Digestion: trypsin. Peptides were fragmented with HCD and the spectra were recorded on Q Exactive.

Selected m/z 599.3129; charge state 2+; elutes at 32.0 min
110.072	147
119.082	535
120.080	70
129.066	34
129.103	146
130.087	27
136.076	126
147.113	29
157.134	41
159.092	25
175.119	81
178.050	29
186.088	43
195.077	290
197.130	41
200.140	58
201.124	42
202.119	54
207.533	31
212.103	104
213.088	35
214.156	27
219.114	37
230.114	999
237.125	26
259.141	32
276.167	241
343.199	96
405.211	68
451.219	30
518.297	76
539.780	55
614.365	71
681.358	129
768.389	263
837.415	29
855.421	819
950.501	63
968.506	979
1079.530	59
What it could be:
1) TQLSSYLETR: 0.99
Modifications: none; Chemical formula: C51H84N14O19; Theoretical neutral mass: 1196.6037 Da; Error: +6.3 ppm; Matched intensity: 72%; Backbone bonds with an ion: 8 of 9; Protein: Nucleolar protein 58 (BJF96_g482, A0A2J8EIN3); Protein's organism: Verticillium dahliae; Order taken from the database: T1-Q2
Ions assigned: y1 = 175.119; y2 = 276.167; y3 = 405.211; y4 = 518.297; y5 = 681.358; y6 = 768.389; y7 = 855.421; y8 = 968.506; b2 = 230.114; b3 = 343.199; y2-NH3 = 259.141; y7-H2O = 837.415; y8-H2O = 950.501; y9-NH3 = 1079.530; y9-H2O++ = 539.780; b2-H2O = 212.103; b2-NH3 = 213.088; a2 = 202.119; int(LS) = 201.124; int(LSSY) = 451.219; immonium Y = 136.076